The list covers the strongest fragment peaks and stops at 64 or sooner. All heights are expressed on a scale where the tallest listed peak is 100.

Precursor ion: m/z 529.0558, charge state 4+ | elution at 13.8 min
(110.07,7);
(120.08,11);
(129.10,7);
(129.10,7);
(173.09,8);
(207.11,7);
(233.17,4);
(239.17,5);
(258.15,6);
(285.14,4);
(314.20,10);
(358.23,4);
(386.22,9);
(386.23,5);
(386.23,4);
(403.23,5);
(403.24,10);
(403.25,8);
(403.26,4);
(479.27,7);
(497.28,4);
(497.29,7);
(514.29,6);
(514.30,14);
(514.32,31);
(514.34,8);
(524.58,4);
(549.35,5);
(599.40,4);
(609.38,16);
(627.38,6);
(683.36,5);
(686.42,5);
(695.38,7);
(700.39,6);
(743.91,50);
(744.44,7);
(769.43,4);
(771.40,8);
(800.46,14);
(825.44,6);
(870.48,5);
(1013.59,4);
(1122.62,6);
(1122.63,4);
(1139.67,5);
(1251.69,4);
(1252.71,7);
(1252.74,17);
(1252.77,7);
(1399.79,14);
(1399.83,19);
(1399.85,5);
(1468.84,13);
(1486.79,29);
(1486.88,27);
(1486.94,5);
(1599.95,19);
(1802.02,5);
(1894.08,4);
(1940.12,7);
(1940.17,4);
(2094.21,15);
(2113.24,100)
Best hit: RTQKLSFIIRTVGRHFPG (high)
Elemental formula: C96H157N31O23
Bonds covered: 10 of 17
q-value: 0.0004
Protein: Leucyl-cystinyl aminopeptidase (LNPEP, Q9UIQ6)
Position in protein: 920-937
Organism: Homo sapiens
Measured neutral mass: 2112.194 Da
Order not shown by the fragments: R1-T2, I9-R10, V12-F16, P17-G18
Explained peaks:
110.07  imm. H
120.08  imm. F
173.09  y2+
258.15  b2+
285.14  HF internal
314.20  b5++
358.23  a3+
386.22  b3+
479.27  b8-NH3++
497.29  b4-NH3+
514.32  b4+
599.40  a5+
609.38  b5-H2O+
627.38  b5+
700.39  y12++
743.91  y13++
769.43  y7+
800.46  y14++
870.48  y8+
1122.62  y10-NH3+
1139.67  y10+
1252.74  y11+
1399.79  y12+
1468.84  y13-H2O+
1486.79  y13+
1599.95  y14+
1940.12  y17-NH3+
2113.24  prec+

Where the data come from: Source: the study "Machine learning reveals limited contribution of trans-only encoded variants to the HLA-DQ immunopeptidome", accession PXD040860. The material is from Homo sapiens. Experimental condition: run type: fraction series; strain: IHW09060; material: HLA-homozygous B lymphoblastoid cells; medium: RPMI with 15% fetal bovine serum and sodium pyruvate; extract: HLA-DQ-bound peptides (SPVL3 antibody affinity eluate); fraction: RP-HPLC fraction 23. These peptides were analyzed without prior protease digestion. Note that the instrument was TripleTOF 5600.